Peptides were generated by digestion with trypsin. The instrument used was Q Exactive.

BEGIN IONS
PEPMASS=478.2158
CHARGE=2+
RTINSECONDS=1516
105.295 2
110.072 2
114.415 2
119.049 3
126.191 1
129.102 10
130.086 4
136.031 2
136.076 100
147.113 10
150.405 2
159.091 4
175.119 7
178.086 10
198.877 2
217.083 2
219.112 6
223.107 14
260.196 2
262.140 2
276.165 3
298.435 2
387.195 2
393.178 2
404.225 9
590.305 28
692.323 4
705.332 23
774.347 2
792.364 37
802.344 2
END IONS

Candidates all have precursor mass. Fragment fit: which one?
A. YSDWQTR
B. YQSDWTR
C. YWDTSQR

A. b and y ions that find a matching peak: 6 for A, 3 for B and 2 for C.

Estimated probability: 0.99
Matched peaks: 136.076 -> imm(Y), 159.091 -> imm(W), 175.119 -> y1, 223.107 -> a2, 276.165 -> y2, 387.195 -> y3-NH3, 404.225 -> y3, 590.305 -> y4, 705.332 -> y5, 774.347 -> y6-H2O, 792.364 -> y6